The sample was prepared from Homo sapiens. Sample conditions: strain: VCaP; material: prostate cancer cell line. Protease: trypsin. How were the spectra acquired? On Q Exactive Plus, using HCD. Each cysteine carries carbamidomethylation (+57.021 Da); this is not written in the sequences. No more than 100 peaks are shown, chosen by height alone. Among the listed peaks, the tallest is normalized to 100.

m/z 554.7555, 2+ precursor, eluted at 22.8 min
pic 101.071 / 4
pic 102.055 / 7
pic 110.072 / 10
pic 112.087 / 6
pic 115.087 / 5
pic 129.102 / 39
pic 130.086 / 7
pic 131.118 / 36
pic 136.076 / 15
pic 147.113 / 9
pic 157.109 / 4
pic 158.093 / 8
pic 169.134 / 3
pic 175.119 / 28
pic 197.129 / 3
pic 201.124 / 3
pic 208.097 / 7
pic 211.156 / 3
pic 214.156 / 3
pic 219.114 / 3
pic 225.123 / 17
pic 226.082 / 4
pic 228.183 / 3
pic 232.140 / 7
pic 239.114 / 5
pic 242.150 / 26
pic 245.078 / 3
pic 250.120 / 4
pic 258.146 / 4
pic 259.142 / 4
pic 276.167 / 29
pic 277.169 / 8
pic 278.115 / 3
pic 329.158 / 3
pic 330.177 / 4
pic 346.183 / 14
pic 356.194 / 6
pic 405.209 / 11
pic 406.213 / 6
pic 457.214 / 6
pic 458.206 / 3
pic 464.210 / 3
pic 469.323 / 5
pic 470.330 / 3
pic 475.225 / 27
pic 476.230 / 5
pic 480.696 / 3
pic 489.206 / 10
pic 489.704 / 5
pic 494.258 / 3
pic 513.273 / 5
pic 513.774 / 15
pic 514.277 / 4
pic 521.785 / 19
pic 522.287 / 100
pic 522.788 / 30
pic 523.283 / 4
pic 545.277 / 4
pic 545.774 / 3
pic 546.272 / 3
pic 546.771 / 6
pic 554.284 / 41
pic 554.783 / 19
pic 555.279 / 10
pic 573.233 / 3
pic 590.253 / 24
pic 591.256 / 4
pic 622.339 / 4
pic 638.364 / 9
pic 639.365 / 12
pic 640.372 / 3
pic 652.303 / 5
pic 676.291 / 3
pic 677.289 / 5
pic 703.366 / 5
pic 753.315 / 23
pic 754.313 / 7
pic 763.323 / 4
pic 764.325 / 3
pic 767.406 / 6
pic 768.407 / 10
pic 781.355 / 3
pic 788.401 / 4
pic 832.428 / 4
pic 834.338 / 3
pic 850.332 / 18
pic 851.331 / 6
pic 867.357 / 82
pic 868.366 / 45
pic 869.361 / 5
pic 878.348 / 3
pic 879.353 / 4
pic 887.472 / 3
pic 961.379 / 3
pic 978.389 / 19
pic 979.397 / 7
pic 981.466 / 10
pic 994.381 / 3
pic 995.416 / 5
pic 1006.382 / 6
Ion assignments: 175.119 -> y1 +R | 232.140 -> y2 +G | 346.183 -> y3 +N | 475.225 -> y4 +E | 590.253 -> y5 +D | 753.315 -> y6 +Y | 867.357 -> y7 +N | 995.416 -> y8 +Q | 242.150 -> b2 +LQ | 356.194 -> b3 +N | 763.323 -> b6 +YDE | 157.109 -> y1-H2O | 158.093 -> y1-NH3 | 329.158 -> y3-NH3 | 457.214 -> y4-H2O | 850.332 -> y7-NH3 | 978.389 -> y8-NH3 | 489.206 -> y8-H2O^2 | 225.123 -> b2-NH3 | 214.156 -> a2 | 101.071 -> Imm-Q | 102.055 -> Imm-E | 112.087 -> Imm-R-NH3 | 136.076 -> Imm-Y | 476.230 -> y4 iso1 | 489.704 -> y8-H2O^2 iso1 | 591.256 -> y5 iso1 | 754.313 -> y6 iso1 | 764.325 -> b6 iso1 | 851.331 -> y7-NH3 iso1 | 868.366 -> y7 iso1 | 869.361 -> y7 iso2 | 979.397 -> y8-NH3 iso1
Candidates:
1. LQNYDENGR [99%]
Molecular formula: C45H69N15O18
Calculated mass: 1107.4945 Da
Share of listed intensity explained: 43%
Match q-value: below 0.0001
Organism: Homo sapiens
Residues whose order the peaks leave open: none